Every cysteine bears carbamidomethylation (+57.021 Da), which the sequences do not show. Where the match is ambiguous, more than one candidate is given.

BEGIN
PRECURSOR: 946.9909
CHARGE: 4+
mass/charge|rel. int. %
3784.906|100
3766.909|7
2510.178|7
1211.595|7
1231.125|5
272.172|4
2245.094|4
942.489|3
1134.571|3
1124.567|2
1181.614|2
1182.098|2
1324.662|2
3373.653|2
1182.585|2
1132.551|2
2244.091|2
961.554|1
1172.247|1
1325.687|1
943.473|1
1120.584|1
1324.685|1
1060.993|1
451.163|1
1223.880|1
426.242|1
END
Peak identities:
m/z 272.172: y(2)
m/z 426.242: y(7)++
m/z 942.489: precursor-H2O++++
m/z 961.554: b(9)
m/z 1124.567: y(10)
m/z 1181.614: b(21)++
m/z 1211.595: y(11)
m/z 1231.125: b(22)++
m/z 1324.685: y(12)
m/z 1325.687: y(12) iso1
m/z 2245.094: b(20)-H2O
m/z 2510.178: y(23)
Rank 1: AIRGPQQPIWKPFPNQDSDSVVLSGTDSELHIPR
Match confidence: low

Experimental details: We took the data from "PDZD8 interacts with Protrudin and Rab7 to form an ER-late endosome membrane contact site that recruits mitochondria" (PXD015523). The sample under study is from Homo sapiens. Conditions of this sample: strain: HCT116; material: cells; treatment: DSP crosslinking; extract: immunoprecipitation, on-bead tryptic digest. Digest: trypsin. The peptides were measured on Q Exactive Plus. Fragment peaks have been charge-reduced to 1+ wherever their charge could be determined.